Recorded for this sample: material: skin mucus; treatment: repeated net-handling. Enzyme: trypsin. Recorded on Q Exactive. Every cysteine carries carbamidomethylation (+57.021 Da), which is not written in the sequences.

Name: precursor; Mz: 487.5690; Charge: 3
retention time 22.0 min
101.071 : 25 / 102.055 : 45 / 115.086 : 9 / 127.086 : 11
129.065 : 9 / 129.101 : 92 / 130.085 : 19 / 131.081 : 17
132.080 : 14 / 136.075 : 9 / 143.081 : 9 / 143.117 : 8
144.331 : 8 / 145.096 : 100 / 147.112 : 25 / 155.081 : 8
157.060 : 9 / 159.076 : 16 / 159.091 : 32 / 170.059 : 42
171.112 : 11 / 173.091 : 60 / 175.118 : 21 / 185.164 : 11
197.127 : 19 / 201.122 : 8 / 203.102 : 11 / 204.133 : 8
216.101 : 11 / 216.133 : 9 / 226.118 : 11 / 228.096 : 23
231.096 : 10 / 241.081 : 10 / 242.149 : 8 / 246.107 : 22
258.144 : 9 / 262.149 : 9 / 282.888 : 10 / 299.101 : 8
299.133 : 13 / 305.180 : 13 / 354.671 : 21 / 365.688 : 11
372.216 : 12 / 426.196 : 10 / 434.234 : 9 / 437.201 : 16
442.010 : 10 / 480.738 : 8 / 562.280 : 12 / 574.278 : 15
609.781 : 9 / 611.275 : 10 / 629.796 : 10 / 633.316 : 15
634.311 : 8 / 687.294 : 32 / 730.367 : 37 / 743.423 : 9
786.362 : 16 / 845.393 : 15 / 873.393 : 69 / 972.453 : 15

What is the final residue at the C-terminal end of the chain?
R, arginine.

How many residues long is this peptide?
It contains 14 residues.

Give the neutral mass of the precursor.
1459.685 Da = 3 × (m/z − 1.00728).

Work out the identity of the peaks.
[(175.118, "y1+"), (262.149, "y2+"), (687.294, "y5+"), (786.362, "y6+"), (873.393, "y7+"), (437.201, "y7++"), (972.453, "y8+"), (173.091, "b2+"), (155.081, "b2-H2O+"), (226.118, "b3-H2O+"), (145.096, "a2+"), (216.133, "a3+"), (228.096, "internal ASS-H2O"), (246.107, "internal ASS"), (258.144, "internal SAV"), (101.071, "imm Q")]

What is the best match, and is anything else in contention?
TAASSAVSVCQHSR
Certainty: 99%

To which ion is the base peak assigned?
The m/z 145.096 peak is a2+, meaning the first 2 residues (TA), charge 1+, minus CO.

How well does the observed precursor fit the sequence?
Calculated m/z: 487.5685; error: +1.0 ppm.

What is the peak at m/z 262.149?
m/z 262.149 is y2+: the last 2 residues (SR), charge 1+.